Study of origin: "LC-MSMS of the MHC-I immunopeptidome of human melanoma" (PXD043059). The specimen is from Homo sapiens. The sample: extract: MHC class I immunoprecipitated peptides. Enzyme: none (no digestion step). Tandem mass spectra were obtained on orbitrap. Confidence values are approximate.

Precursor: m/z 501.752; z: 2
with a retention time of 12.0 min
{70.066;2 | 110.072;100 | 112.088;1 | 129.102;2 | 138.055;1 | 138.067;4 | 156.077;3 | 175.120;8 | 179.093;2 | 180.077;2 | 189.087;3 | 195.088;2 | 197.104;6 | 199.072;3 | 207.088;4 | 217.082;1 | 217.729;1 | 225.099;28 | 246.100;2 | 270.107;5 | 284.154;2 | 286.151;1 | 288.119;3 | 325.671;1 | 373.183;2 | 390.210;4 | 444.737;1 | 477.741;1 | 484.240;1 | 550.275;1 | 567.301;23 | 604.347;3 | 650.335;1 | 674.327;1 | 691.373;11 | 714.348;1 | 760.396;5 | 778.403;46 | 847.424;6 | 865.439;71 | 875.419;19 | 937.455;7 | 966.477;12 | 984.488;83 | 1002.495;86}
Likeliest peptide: HSSSTISQR
Est. probability: 99%
Modified residues: none | Chemical formula: C39H67N15O16 | Explained intensity: 67% | Backbone bonds with an ion: 6 of 8 | From protein: RNA polymerase II elongation factor ELL2 (ELL2, O00472) | Position in protein: 196-204 | Species: Homo sapiens | Order not fixed by the main ion series: T5-I6, S7-Q8
Peak identities: [(175.12, "y1"), (390.21, "y3"), (604.35, "y5"), (691.37, "y6"), (778.40, "y7"), (865.44, "y8"), (225.10, "b2"), (286.15, "y2-NH3"), (373.18, "y3-NH3"), (760.40, "y7-H2O"), (847.42, "y8-H2O"), (207.09, "b2-H2O"), (197.10, "a2"), (1002.50, "parent"), (189.09, "int ST"), (110.07, "H immonium"), (112.09, "R-NH3 immonium")]